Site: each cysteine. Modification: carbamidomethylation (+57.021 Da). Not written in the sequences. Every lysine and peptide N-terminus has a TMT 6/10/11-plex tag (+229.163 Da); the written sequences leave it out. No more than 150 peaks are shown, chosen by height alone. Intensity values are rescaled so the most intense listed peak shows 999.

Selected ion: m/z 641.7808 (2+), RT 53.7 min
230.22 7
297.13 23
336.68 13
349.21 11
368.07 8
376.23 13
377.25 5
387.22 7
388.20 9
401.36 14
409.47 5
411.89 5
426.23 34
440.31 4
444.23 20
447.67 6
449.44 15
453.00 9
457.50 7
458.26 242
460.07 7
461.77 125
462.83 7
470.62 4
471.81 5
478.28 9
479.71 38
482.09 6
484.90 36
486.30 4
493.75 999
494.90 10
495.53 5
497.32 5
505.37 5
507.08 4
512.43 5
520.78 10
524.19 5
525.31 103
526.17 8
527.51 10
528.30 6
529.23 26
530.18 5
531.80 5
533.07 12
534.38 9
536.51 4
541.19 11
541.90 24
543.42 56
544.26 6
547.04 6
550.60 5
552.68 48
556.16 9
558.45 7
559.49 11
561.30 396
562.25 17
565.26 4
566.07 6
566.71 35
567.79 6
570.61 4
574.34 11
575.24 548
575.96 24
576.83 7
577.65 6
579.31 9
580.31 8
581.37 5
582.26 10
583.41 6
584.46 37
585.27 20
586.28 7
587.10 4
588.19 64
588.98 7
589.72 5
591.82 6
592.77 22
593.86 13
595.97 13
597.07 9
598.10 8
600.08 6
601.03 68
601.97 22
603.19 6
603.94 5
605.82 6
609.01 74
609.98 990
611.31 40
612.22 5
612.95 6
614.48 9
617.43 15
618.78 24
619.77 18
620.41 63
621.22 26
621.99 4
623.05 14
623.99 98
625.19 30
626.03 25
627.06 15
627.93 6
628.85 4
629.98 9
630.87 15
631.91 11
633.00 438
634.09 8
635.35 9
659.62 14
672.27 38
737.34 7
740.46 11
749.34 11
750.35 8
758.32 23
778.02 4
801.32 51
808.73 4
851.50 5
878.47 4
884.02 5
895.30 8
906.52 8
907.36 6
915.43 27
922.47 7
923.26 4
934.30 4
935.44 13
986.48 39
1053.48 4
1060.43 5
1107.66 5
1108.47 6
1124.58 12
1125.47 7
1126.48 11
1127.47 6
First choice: GTHM[Oxidation]ENAYD
Probability: 99%
Modified residues: oxidation on M4
Molecular formula: C50[13C]4H80N13[15N]O20S
Theoretical neutral mass: 1281.5499 Da
Precursor mass error: -2.2 ppm
Explained intensity: 44%
From protein: Hydroxymethylglutaryl-CoA synthase, mitochondrial (Hmgcs2, P22791)
Organism: Rattus norvegicus
Termini: one end was not made by the enzyme
Residues the ladder does not order: G1-H3
Annotation:
- 493.75: b7++
- 575.24: b8++
- 633.00: precursor-H2O++
- 458.26: b6++
- 525.31: b3
- 801.32: b5
- 611.31: y5
- 986.48: b7
- 672.27: b4
- 915.43: b6
- 758.32: y6
- 297.13: y2
- 526.17: b3 isotope
- 612.22: y5 isotope

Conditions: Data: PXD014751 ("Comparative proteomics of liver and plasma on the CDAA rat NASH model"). The sample was prepared from Rattus norvegicus. Sample details: strain: Han Wistar (RjHan:WI); time: 12 weeks on diet; diet: CDAA and CSAA animals mixed in one TMT plex. The digestion used trypsin. Data were collected with CID fragmentation on Orbitrap Fusion Lumos. Fragment tolerance: 0.5 m/z.